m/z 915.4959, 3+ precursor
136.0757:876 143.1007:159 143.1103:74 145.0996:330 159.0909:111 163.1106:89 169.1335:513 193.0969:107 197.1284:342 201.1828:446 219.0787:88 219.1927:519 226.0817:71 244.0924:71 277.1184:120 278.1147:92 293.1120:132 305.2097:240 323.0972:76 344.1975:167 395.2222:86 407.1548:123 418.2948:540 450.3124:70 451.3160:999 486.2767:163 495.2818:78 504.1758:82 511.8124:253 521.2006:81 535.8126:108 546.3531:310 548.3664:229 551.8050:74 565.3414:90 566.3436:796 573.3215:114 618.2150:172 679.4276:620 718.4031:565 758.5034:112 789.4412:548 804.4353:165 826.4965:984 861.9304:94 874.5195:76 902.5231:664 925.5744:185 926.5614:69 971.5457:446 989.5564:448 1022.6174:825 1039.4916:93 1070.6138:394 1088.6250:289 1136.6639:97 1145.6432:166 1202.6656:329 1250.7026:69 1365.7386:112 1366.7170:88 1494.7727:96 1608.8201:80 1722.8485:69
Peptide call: [+304.2054]-LQGDALSVGGYENNPVFLDK[+304.2054] (prob. 99%)
Mods: an iTRAQ 8-plex tag on the N-terminus and an iTRAQ 8-plex tag on K20
Elemental formula: C109[13C]14H194N30[15N]2O38
Theoretical neutral mass: 2743.4642 Da
Precursor error: +0.6 ppm
Explained intensity: 74%
Bonds covered: 17 of 19
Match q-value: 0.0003
Taxon: Penaeus vannamei
Observed mass: 2743.466 Da
Explained peaks:
136.0757 876 Y immonium
143.1007 159 ?
143.1103 74 ?
145.0996 330 ?
159.0909 111 ?
163.1106 89 ?
169.1335 513 internal PV-CO
193.0969 107 ?
197.1284 342 internal PV
201.1828 446 ?
219.0787 88 ?
219.1927 519 ?
226.0817 71 internal EN-H2O
244.0924 71 internal EN
277.1184 120 ?
278.1147 92 internal GGY
293.1120 132 internal YE
305.2097 240 tag ion
323.0972 76 ?
344.1975 167 internal PVF
395.2222 86 ?
407.1548 123 internal YEN
418.2948 540 b1
450.3124 70 ?
451.3160 999 y1
486.2767 163 ?
495.2818 78 ?
504.1758 82 ?
511.8124 253 y6++
521.2006 81 internal YENN
535.8126 108 ?
546.3531 310 b2
548.3664 229 ?
551.8050 74 ?
565.3414 90 ?
566.3436 796 y2
573.3215 114 ?
618.2150 172 ?
679.4276 620 y3
718.4031 565 b4
758.5034 112 ?
789.4412 548 b5
804.4353 165 ?
826.4965 984 y4
861.9304 94 ?
874.5195 76 ?
902.5231 664 b6
925.5744 185 ?
926.5614 69 ?
971.5457 446 b7-H2O
989.5564 448 b7
1022.6174 825 y6
1039.4916 93 ?
1070.6138 394 b8-H2O
1088.6250 289 b8
1136.6639 97 y7
1145.6432 166 b9
1202.6656 329 b10
1250.7026 69 y8
1365.7386 112 b11
1366.7170 88 ?
1494.7727 96 b12
1608.8201 80 b13
1722.8485 69 b14

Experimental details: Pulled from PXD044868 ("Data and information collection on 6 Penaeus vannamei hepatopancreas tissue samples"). Sample: Penaeus vannamei. Sample details: material: hepatopancreas; treatment: white spot syndrome virus infection; time: 12 h post infection. Enzyme used for proteolysis: trypsin. The data come from Q Exactive HF.